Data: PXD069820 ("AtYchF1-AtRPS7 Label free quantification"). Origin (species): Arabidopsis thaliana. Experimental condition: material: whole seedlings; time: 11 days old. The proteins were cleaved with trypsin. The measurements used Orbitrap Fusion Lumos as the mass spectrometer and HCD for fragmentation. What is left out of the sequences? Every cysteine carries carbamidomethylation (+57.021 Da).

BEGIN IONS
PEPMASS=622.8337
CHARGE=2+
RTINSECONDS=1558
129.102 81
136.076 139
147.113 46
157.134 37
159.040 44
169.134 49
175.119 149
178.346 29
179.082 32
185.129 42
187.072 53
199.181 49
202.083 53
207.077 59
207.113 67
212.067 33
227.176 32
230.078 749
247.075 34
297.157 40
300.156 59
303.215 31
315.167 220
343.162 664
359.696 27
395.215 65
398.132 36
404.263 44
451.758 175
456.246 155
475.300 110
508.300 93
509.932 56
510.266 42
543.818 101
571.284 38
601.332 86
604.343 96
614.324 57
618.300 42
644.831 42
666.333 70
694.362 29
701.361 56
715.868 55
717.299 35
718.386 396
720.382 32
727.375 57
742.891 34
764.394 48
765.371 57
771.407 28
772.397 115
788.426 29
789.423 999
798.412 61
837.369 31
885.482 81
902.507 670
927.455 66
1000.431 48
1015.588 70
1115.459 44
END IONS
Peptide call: (carb)-DALLANEATKR (confidence 90%)
Molecular formula: C51H89N17O19; Calculated monoisotopic mass: 1243.6521 Da; Bond coverage: 10 of 10; Precursor neutral mass: 1243.653 Da; Stretches of unproven order: none
Assignments: 157.13 is int(AL-CO); 159.04 is b1; 175.12 is y1; 185.13 is int(AL); 199.18 is int(LL-CO); 202.08 is a2; 212.07 is b2-H2O; 227.18 is int(LL); 230.08 is b2; 303.22 is y2; 315.17 is a3; 343.16 is b3; 359.70 is y6^2; 395.22 is y7^2; 404.26 is y3; 451.76 is y8^2; 456.25 is b4; 475.30 is y4; 508.30 is y9^2; 543.82 is y10^2; 604.34 is y5; 614.32 is p-NH3^2; 701.36 is y6-NH3; 718.39 is y6; 771.41 is y7-H2O; 772.40 is y7-NH3; 789.42 is y7; 885.48 is y8-NH3; 902.51 is y8; 1015.59 is y9